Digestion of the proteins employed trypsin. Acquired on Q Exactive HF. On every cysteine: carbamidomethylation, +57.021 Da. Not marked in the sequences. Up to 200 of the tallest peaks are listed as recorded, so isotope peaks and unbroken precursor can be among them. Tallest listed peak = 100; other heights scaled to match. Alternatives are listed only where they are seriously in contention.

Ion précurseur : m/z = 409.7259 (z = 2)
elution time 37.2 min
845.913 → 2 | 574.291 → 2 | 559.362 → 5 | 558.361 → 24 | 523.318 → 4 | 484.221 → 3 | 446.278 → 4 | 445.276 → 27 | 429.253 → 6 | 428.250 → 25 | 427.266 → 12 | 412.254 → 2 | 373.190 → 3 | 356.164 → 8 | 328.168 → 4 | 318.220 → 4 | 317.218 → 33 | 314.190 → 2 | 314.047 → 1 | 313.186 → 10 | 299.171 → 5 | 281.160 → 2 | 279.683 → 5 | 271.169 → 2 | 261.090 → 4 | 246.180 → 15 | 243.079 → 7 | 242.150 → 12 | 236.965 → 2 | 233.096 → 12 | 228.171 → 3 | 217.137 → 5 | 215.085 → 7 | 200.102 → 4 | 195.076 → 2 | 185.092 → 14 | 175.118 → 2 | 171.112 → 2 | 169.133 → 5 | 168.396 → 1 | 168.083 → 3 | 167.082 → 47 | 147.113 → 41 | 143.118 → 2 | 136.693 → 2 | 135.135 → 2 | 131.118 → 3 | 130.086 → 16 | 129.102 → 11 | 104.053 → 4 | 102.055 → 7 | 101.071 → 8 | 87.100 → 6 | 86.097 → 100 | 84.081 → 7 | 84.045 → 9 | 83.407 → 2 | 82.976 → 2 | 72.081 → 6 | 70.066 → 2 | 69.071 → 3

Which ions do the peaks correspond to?
147.113	y1
246.180	y2
317.218	y3
445.276	y4
558.361	y5
279.683	y5^2
261.090	b2
129.102	y1-H2O
130.086	y1-NH3
228.171	y2-H2O
427.266	y4-H2O
428.250	y4-NH3
271.169	y5-NH3^2
243.079	b2-H2O
356.164	b3-H2O
484.221	b4-H2O
102.055	a1
233.096	a2
143.118	int. AV-CO
171.112	int. AV
200.102	int. QA
242.150	int. IQ
299.171	int. QAV
313.186	int. IQA
373.190	int. MIQ
412.254	int. IQAV
72.081	immonium V
84.045	immonium E-H2O
84.081	immonium K-NH3
86.097	immonium L/I
101.071	immonium Q
104.053	immonium M
87.100	immonium L/I+i
314.190	int. IQA+i
318.220	y3+i
429.253	y4-NH3+i
446.278	y4+i
559.362	y5+i

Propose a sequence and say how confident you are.
EMIQAVK
Confidence: very strong, 99%

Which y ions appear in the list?
y1, y2, y3, y4 and y5.

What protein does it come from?
Carboxylesterase (BATR1942_06670, A0ABN3ZDQ0), residues 301 to 307.

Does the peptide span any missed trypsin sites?
None were missed.